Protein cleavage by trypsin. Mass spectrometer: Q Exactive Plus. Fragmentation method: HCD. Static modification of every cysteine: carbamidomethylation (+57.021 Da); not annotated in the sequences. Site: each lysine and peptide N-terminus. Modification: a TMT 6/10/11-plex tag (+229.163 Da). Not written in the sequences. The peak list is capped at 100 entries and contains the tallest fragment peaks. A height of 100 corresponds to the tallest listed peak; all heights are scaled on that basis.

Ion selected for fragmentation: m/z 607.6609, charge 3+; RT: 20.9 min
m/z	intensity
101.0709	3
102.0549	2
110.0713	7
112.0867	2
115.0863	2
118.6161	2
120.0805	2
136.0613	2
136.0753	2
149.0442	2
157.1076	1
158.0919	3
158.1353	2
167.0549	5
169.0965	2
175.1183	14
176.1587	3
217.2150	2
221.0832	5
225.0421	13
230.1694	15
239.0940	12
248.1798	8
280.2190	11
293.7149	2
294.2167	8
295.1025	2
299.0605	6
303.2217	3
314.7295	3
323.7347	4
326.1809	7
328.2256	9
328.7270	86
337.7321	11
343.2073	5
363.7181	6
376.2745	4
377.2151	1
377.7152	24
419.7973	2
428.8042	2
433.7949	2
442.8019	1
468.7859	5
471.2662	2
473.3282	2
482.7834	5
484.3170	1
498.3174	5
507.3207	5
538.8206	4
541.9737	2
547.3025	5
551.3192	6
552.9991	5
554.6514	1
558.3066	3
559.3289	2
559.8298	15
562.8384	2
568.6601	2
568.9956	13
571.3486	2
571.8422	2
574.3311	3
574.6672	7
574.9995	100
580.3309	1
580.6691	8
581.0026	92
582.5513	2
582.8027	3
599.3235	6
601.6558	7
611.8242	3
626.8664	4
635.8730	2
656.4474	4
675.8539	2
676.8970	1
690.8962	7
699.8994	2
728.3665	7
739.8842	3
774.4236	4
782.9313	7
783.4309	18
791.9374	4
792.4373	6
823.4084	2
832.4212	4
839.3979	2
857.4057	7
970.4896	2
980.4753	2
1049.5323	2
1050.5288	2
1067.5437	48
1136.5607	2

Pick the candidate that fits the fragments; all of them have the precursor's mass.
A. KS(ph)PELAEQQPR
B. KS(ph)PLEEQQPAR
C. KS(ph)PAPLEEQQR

Result: B, KS(ph)PLEEQQPAR. The number of matched b and y ions is 7 for A, 15 for B and 5 for C.

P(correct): 99%
Annotation:
175.12  y_1
343.21  y_3
471.27  y_4
599.32  y_5
728.37  y_6
857.41  y_7
970.49  y_8
1067.54  y_9
294.22  b_1^2
377.72  b_2^2
482.78  b_4^2
547.30  b_5^2
611.82  b_6^2
675.85  b_7^2
739.88  b_8^2
157.11  y_1-H2O
158.09  y_1-NH3
326.18  y_3-NH3
839.40  y_7-H2O
1049.53  y_9-H2O
1136.56  y_10-H3PO4
656.45  b_2-H3PO4
328.73  b_2-H3PO4^2
433.79  b_4-H3PO4^2
498.32  b_5-H3PO4^2
562.84  b_6-H3PO4^2
626.87  b_7-H3PO4^2
690.90  b_8-H3PO4^2
575.00  precursor-H3PO4^3
601.66  precursor-H2O^3
169.10  internal-PA
101.07  Imm-Q
102.05  Imm-E
112.09  Imm-R-NH3
230.17  tag ion
1050.53  y_9-H2O+i